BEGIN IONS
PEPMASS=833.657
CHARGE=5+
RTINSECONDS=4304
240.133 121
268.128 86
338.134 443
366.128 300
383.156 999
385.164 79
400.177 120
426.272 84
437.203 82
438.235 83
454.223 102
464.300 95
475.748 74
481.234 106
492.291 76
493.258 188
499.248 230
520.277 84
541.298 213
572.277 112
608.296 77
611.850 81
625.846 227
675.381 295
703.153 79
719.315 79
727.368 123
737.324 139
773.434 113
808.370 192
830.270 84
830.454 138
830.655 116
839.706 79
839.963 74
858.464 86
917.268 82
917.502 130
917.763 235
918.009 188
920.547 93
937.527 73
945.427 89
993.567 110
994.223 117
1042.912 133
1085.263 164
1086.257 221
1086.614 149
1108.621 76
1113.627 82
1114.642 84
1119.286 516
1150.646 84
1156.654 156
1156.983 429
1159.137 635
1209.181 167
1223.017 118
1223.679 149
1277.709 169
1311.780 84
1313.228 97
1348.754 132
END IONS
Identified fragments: 493.258 is y5, 608.296 is y6, 737.324 is y7, 808.370 is y8, 945.427 is y9, 572.277 is y11^2+, 1159.137 is y22^2+, 993.567 is y29^3+, 1085.263 is y32^3+, 1156.654 is y34^3+, 400.177 is b3, 499.248 is b4, 719.315 is y7-H2O, 1150.646 is y22-NH3^2+, 268.128 is b2-NH3, 383.156 is b3-NH3, 481.234 is b4-H2O, 830.270 is precursor-NH3^5+, 541.298 is int(PTLTGA), 1156.983 is y34^3+ iso1
Top candidate: (+57.02)-QVDVPTLTGAFGILAAHVPTLQVLRPGLVVVHAEDGTTSK
Match confidence: very weak, 30%

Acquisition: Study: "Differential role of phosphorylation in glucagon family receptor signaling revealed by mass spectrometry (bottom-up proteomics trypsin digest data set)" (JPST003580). Material from Homo sapiens was analysed. Recorded for this sample: strain: FreeStyle 293-F; material: cells; treatment: glucagon (1-29); dose: 1 µM; time: 10 min. The proteins had been digested by trypsin.